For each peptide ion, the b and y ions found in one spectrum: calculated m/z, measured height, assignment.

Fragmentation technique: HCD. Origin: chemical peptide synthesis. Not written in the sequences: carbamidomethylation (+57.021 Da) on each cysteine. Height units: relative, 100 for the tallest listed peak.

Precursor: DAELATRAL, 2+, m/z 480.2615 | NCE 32
132.102=4.0 y1
187.071=52.0 b2
203.139=2.0 y2
266.166=2.0 y5^2
316.114=38.0 b3
359.240=7.0 y3
429.198=3.0 b4
460.288=36.0 y4
531.325=100.0 y5
644.409=69.0 y6
757.384=3.0 b7
773.452=28.0 y7
828.421=1.0 b8

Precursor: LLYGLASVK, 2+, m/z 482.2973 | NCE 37
147.113=26.0 y1
227.175=36.0 b2
246.181=20.0 y2
333.213=47.0 y3
369.213=2.0 y7^2
404.250=34.0 y4
517.334=14.0 y5
574.356=59.0 y6
737.419=100.0 y7
850.503=17.0 y8

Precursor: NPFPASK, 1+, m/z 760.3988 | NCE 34
147.113=2.0 y1
212.103=13.0 b2
234.145=19.0 y2
305.182=7.0 y3
359.171=29.0 b3
402.235=100.0 y4
456.224=3.0 b4
527.261=3.0 b5
549.303=14.0 y5
614.293=2.0 b6
646.356=11.0 y6

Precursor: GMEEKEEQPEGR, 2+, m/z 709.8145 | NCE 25
189.069=22.0 b2
232.140=43.0 y2
318.112=20.0 b3
447.154=31.0 b4
458.236=94.0 y4
486.741=36.0 y8^2
551.262=73.0 y9^2
575.249=9.0 b5
586.294=43.0 y5
615.784=59.0 y10^2
681.304=14.0 y11^2
704.292=25.0 b6
715.337=45.0 y6
833.335=37.0 b7
844.380=100.0 y7
961.393=64.0 b8
972.474=40.0 y8
1101.517=17.0 y9
1187.489=22.0 b10
1230.560=9.0 y10

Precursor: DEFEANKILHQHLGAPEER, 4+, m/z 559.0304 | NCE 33
175.119=19.0 y1
245.077=54.0 b2
265.632=30.0 y4^2
304.162=34.0 y2
392.145=2.0 b3
433.204=10.0 y3
454.733=13.0 y8^2
509.951=2.0 y13^3
518.762=5.0 y9^2
530.257=51.0 y4
547.966=8.0 y14^3
571.645=22.0 y15^3
587.292=27.0 y10^2
601.294=14.0 y5
614.659=18.0 y16^3
643.834=22.0 y11^2
658.315=100.0 y6
663.682=34.0 y17^3
700.376=26.0 y12^2
731.857=6.0 b12^2
764.423=11.0 y13^2
771.400=39.0 y7
821.445=9.0 y14^2
856.963=20.0 y15^2
908.458=26.0 y8
921.484=5.0 y16^2
1036.517=8.0 y9
1173.576=4.0 y10

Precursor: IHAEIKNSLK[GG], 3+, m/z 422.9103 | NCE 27
251.150=100.0 b2
261.156=31.0 y1
322.187=21.0 b3
346.708=4.0 b6^2
374.240=6.0 y2
403.730=6.0 b7^2
447.246=13.0 b8^2
451.230=47.0 b4
461.272=12.0 y3
503.788=20.0 b9^2
508.790=4.0 y8^2
564.314=31.0 b5
575.315=4.0 y4
692.409=8.0 b6
703.410=7.0 y5
806.452=3.0 b7
816.494=5.0 y6
893.484=6.0 b8
1006.568=4.0 b9